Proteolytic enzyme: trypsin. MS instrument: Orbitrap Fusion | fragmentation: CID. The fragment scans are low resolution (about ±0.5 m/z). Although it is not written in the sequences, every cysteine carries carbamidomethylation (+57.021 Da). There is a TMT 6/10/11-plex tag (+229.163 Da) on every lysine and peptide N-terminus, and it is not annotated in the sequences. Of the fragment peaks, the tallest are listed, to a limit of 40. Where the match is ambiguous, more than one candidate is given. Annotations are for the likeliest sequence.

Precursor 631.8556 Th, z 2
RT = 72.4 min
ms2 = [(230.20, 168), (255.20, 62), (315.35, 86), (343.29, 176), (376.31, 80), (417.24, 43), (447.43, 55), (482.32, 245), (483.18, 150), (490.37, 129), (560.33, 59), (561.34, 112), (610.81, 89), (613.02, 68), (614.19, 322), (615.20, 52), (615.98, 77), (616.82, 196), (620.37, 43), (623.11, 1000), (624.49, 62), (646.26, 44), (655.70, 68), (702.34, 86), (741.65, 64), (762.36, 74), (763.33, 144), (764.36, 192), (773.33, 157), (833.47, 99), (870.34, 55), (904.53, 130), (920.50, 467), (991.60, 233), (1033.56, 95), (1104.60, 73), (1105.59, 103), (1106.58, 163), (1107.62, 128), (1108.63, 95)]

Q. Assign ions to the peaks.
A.
* 255.20 = y2-NH3
* 315.35 = a1
* 343.29 = b1
* 490.37 = b2
* 561.34 = b3
* 620.37 = a4
* 623.11 = precursor-H2O++
* 702.34 = y7
* 762.36 = b5
* 773.33 = y8
* 833.47 = b6
* 904.53 = b7
* 920.50 = y9
* 991.60 = b8

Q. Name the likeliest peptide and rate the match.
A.
1. LFASNAASPR, 99%

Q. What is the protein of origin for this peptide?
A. Coagulation factor 5/8 type protein (PAPYR_6079, A0ABQ8UG62), residues 269 to 278.

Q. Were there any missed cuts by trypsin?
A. No.